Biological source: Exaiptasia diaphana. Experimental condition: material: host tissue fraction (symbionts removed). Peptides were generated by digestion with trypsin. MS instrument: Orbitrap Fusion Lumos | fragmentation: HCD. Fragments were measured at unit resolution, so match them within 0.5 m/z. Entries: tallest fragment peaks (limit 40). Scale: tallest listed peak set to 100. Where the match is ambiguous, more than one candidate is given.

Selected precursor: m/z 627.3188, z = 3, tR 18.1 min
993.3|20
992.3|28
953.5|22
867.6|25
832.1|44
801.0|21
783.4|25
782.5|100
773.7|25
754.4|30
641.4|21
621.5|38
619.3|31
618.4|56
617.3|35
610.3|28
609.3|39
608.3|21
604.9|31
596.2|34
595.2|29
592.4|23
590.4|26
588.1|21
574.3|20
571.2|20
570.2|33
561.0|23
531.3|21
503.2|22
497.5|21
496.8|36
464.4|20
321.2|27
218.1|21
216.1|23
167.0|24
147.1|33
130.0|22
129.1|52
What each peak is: 147.1 y1 +K; 218.1 y2 +A; 503.2 y5 +ADV; 617.3 y6 +N; 754.4 y7 +H; 953.5 y9 +AQ; 570.2 b4; 641.4 b5 +A; 321.2 b5++; 464.4 b8++ +SQA; 782.5 b14++; 832.1 b15++ +V; 867.6 b16++ +A; 129.1 a1 or y1-H2O; 621.5 prec-H2O+++
Proposed sequence: RE[Carbamidomethyl]QVASQAAQHNADVAK - tentative, 40% / [Carbamidomethyl]-REQVASQAAQHNADVAK - speculative, 25% / another sequence or form - speculative, 35%
Localization is not certain.